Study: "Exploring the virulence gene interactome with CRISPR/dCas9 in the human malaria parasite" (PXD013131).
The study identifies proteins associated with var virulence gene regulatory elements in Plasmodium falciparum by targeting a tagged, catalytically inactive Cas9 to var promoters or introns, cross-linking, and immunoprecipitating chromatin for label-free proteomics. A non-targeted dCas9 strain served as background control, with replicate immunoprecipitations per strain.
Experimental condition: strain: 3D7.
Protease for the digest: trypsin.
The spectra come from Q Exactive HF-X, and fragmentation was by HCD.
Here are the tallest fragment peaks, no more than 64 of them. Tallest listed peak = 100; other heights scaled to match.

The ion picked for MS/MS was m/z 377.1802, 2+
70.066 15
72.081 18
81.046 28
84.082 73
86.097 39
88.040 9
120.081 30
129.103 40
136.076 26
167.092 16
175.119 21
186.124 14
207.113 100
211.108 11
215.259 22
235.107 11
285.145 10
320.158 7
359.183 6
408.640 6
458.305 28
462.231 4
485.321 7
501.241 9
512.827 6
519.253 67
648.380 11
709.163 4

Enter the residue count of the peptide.
7 residues in total.

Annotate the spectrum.
175.119 y1
462.231 y4
519.253 y5
235.107 b2
501.241 y5-H2O
207.113 a2
120.081 imm F

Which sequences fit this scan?
SFGTEGR
How sure: high
Other candidates: -

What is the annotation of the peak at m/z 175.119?
What appears at m/z 175.119 is y1, namely the last residue (R), charge 1+.